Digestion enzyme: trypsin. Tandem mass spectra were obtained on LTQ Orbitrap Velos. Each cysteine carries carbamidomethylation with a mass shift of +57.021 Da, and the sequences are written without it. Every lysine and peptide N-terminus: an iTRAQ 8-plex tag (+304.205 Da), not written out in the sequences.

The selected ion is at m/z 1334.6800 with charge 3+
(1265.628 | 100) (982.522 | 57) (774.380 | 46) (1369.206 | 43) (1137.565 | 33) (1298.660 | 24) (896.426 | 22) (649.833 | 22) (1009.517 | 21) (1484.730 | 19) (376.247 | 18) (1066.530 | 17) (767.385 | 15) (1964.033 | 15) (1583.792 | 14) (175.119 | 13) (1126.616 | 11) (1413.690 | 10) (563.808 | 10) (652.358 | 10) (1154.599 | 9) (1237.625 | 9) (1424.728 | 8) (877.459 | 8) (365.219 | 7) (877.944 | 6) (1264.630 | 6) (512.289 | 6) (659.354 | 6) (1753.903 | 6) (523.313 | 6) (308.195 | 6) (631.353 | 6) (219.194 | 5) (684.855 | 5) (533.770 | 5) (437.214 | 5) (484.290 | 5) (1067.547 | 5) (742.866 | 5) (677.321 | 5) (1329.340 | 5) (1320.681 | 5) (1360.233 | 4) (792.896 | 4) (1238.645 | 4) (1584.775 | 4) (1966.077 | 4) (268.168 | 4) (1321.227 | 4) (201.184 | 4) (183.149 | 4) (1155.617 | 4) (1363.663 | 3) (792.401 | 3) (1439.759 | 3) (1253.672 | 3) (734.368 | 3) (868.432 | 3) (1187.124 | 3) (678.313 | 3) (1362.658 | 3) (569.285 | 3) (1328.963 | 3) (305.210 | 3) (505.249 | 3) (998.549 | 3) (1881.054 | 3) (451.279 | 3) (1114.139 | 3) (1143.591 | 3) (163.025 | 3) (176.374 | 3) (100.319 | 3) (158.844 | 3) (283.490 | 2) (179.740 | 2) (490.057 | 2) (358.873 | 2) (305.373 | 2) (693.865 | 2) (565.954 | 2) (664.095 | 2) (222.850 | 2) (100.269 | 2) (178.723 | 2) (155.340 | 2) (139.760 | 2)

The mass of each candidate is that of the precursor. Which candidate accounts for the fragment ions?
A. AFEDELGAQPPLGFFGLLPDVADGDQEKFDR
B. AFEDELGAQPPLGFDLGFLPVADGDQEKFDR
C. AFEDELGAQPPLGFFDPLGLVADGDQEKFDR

The answer is AFEDELGAQPPLGFFDPLGLVADGDQEKFDR, option C. Ion types: b and y; matched: 25 for A, 25 for B and 27 for C.

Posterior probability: 99%
Assigned peaks: y1 = 175.119 | intact tag = 305.210 | PPL internal = 308.195 | PPLG internal = 365.219 | b1 = 376.247 | y3 = 437.214 | PPLGF internal = 512.289 | b2 = 523.313 | y6++ = 563.808 | y8++ = 649.833 | b3 = 652.358 | PPLGFF internal = 659.354 | y10++ = 742.866 | b4 = 767.385 | y11++ = 792.401 | y11++ isotope = 792.896 | a5 = 868.432 | y13++ = 877.459 | b5 = 896.426 | y15++ = 982.522 | y5 = 998.549 | b6 = 1009.517 | b7 = 1066.530 | y6 = 1126.616 | b8 = 1137.565 | a9 = 1237.625 | b9 = 1265.628 | y8 = 1298.660 | y21++ = 1320.681 | y22++ = 1369.206 | y9 = 1413.690 | y23-NH3++ = 1424.728 | y10 = 1484.730 | y11 = 1583.792 | y13 = 1753.903 | y15 = 1964.033